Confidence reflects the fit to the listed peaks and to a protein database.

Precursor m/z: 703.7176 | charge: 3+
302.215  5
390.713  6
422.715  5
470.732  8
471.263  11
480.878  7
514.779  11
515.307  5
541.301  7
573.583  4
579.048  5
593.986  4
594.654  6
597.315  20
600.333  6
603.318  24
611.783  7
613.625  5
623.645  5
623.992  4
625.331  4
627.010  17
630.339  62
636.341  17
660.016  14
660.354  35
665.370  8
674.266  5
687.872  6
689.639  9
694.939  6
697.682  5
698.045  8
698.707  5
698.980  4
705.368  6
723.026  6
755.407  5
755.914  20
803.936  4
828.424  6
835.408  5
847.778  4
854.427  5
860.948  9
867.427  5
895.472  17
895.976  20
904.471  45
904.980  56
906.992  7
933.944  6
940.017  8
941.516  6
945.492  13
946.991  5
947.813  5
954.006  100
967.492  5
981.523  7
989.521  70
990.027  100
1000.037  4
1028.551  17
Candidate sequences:
  KLPYYYLSPDRIPNSVAI 0.99
Modified residues: none; Monoisotopic mass: 2108.1306 Da; Precursor mass error: +0.2 ppm; Share of listed intensity explained: 56%; Backbone bonds with an ion: 10 of 17; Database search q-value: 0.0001
Marked peaks: 471.263 = b7 2+, 514.779 = b8 2+, 541.301 = y10 2+, 600.333 = y6, 665.370 = b5, 698.045 = parent-NH3 3+, 755.407 = b12 2+, 803.936 = b13 2+, 828.424 = b6, 860.948 = b14 2+, 895.472 = b15-H2O 2+, 895.976 = b15-NH3 2+, 904.471 = b15 2+, 904.980 = b15 2+ iso1, 941.516 = b7, 945.492 = b16-NH3 2+, 954.006 = b16 2+, 989.521 = b17 2+, 990.027 = b17 2+ iso1, 1028.551 = b8

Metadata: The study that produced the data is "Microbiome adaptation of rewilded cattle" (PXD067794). Derived from Bos taurus. The study examines the gut microbiome of a herd of rewilded cattle foraging on forest plants, grasses and seaweeds, using metagenomics, metaproteomics and plant DNA sequencing. Faecal samples from one collection period were analysed by metaproteomics to see which forages are digested and how microbial functions look. The protease used was trypsin. Note that the instrument was timsTOF Pro.